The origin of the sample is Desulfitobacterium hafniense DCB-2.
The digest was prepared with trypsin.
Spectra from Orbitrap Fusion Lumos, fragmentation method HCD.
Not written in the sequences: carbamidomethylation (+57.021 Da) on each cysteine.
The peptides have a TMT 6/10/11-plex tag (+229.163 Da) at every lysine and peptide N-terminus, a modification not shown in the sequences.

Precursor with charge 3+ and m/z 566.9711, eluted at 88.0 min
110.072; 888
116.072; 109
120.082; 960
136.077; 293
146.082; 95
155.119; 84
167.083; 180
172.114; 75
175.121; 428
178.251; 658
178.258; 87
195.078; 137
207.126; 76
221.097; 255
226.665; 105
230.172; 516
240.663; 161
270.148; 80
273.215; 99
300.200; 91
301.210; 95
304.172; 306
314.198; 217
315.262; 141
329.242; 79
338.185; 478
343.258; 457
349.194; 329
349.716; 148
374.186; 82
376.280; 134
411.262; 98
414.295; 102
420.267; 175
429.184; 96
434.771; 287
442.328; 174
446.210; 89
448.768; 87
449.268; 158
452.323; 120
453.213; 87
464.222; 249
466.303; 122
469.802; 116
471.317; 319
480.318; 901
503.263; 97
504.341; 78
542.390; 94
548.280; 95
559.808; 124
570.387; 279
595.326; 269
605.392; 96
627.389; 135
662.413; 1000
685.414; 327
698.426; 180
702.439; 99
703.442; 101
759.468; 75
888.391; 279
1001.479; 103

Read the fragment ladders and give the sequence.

The precursor sits at m/z 566.9711 with charge 3+, so the neutral mass is 1697.891 Da.

y-ion series, C-terminus onward, starting at 19.018 (water plus a proton):
y1 175.121: +156.103 = R
y2 338.185: +163.064 = Y
y3 453.213: +115.028 = D
y ion 888.391: +435.178 = a gap (residues unknown)
y ion 1001.479: +113.088 = L/I
Delta mass, final y ion to intact peptide (MH+): 697.42 = a gap (residues unknown)

b ions in order from the N-terminus, measured from a proton (1.007):
b1 343.258: +342.251 = L/I with the terminal +229.16
b2 480.318: +137.060 = H
b3 627.389: +147.071 = F
b4 698.426: +71.037 = A

These steps get as far as LHFAL[435.178]DYR, leaving the gaps open. Each L may be isoleucine.

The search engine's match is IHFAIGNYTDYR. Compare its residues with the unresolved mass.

435.178 Da is GNYT, whose residues add up to 435.175.
Calculated mass 1697.873 Da; observed 1697.891 Da.

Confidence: secure, 99%
Ion assignments:
175.121: y1
338.185: y2
453.213: y3
888.391: y7
1001.479: y8
343.258: b1
480.318: b2
240.663: b2++
627.389: b3
314.198: b3++
698.426: b4
349.716: b4++
434.771: b6++
315.262: a1
452.323: a2
110.072: Imm-H
120.082: Imm-F
136.077: Imm-Y
230.172: cleaved tag